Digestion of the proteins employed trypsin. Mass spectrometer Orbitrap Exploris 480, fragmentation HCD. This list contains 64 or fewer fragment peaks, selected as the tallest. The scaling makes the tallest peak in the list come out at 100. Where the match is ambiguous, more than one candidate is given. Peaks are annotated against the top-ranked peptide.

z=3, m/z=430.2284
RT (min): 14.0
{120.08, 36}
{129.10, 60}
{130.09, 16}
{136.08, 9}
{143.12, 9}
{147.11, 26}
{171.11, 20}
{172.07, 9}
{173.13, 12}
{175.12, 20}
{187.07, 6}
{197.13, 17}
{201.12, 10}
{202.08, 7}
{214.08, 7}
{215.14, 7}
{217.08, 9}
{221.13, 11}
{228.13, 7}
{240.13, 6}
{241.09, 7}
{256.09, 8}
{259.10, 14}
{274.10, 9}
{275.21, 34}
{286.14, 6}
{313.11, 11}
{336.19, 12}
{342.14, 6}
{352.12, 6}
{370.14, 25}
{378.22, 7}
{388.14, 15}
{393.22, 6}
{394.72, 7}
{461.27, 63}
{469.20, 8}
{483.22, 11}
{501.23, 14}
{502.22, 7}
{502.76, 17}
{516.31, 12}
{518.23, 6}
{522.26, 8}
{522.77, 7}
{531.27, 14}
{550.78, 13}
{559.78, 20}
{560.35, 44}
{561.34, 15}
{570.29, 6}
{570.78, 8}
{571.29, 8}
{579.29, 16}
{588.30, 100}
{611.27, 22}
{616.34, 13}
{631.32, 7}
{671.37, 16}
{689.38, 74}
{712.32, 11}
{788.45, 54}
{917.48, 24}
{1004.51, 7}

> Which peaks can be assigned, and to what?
[(129.10, "y1-H2O"), (130.09, "y1-NH3"), (143.12, "a2"), (147.11, "y1"), (171.11, "b2"), (172.07, "internal-GGG"), (187.07, "internal-GE"), (202.08, "internal-GGS"), (217.08, "internal-SE"), (228.13, "b3"), (256.09, "internal-GSE-H2O"), (259.10, "internal-GGGS"), (274.10, "internal-GSE"), (275.21, "y2"), (286.14, "internal-EVG"), (336.19, "y6-H2O(2+)"), (394.72, "y7(2+)"), (461.27, "y4"), (483.22, "b6-H2O"), (501.23, "b6"), (502.76, "y9(2+)"), (522.26, "y10-H2O(2+)"), (531.27, "y10(2+)"), (550.78, "y11-H2O(2+)"), (559.78, "y11(2+)"), (579.29, "y12-H2O(2+)"), (588.30, "y12(2+)"), (671.37, "y6-H2O"), (689.38, "y6"), (788.45, "y7"), (917.48, "y8"), (1004.51, "y9")]

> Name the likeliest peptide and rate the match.
IGGGSEVEVGEKK
How sure: almost certain, 99%

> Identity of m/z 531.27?
What appears at m/z 531.27 is y10(2+), namely the last 10 residues (GSEVEVGEKK), charge 2+.

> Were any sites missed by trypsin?
Cleavage did not occur after K12; the total is 1.